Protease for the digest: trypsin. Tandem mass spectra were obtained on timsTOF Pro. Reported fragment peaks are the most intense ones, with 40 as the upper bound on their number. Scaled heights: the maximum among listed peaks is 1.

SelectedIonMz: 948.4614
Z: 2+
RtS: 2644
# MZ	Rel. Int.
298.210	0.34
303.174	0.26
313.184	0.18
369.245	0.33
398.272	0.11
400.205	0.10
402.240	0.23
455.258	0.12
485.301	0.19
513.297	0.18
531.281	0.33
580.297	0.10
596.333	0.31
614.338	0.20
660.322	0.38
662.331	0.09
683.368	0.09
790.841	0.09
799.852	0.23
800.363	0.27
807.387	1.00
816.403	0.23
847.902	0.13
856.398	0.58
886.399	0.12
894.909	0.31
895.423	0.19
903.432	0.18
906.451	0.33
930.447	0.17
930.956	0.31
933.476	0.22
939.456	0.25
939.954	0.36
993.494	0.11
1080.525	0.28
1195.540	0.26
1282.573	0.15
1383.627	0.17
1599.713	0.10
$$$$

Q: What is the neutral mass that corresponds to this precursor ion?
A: Using (m/z − 1.00728) × 2, the mass is 1894.908 Da.

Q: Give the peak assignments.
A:
y2 303.17
y3 402.24
y4 531.28
y5 660.32
y6 807.39
y7 906.45
y8 993.49
y9 1080.53
y10 1195.54
y11 1282.57
y12 1383.63
y15²⁺ 799.85
y16²⁺ 856.40
b3 298.21
b4 369.25
b6 513.30
b7 614.34
b9 816.40
b10 903.43
y15-H2O²⁺ 790.84
b7-H2O 596.33
b8-H2O 683.37
a6 485.30
p-H2O²⁺ 939.46
p-NH3²⁺ 939.95

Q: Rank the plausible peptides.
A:
1) AILAGSTSDSSVFEEVQR - confident

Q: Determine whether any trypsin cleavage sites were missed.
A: No missed cleavages.

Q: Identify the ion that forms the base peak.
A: The peak at m/z 807.387 is y6: the last 6 residues (FEEVQR), charge 1+.